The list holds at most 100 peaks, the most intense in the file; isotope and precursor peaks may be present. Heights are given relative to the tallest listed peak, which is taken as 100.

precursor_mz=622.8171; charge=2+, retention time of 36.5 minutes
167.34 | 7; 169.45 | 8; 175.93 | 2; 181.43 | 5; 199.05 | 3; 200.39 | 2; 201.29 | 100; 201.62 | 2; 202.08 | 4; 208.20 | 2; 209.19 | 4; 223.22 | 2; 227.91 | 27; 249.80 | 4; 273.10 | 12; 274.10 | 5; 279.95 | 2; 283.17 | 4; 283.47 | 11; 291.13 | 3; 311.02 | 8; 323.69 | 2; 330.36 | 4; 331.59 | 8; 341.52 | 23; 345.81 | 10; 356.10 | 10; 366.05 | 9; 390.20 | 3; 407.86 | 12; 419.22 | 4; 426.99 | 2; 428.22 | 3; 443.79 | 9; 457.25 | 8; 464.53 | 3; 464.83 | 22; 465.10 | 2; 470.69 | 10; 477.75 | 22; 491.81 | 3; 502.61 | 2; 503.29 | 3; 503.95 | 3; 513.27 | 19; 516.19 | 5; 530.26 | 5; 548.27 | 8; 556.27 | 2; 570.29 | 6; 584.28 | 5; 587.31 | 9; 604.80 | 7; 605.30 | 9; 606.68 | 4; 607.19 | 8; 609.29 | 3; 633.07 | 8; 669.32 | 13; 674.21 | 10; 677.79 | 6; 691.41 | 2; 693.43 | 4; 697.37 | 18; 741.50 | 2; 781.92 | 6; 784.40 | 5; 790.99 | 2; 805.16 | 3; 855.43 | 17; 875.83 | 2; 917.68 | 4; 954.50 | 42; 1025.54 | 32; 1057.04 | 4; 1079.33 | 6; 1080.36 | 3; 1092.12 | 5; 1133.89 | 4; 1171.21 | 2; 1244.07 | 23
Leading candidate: HFDALLSAVANS 99%
Chemical formula: C55H85N15O18
Calculated monoisotopic mass: 1243.6197 Da
Matched intensity: 27%
Bonds covered: 7 of 11
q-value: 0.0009
Protein: Chemosensory protein 7 (CSP11, Q3LB95)
Protein positions: 111-122
Protein's organism: Bombyx mori
Precursor neutral mass: 1243.620 Da
Interpreted peaks:
ion	m/z
y2-H2O	202.08
y3	291.13
y4	390.20
b8-H2O^2	419.22
b8^2	428.22
b9^2	477.75
b10^2	513.27
y6-H2O	530.26
y6	548.27
b11^2	570.29
b5	584.28
b6	697.37
b7	784.40
b8	855.43
b9	954.50
b10	1025.54

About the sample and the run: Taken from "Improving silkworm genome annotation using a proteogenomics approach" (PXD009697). The sample was taken from Bombyx mori. Proteins extracted, separated by SDS-PAGE, in-gel digested; peptides analysed by shotgun nanoflow LC-MS/MS on an Ettan MDLC system coupled to an LTQ-Orbitrap. Digestion enzyme: trypsin. MS instrument: LTQ Orbitrap.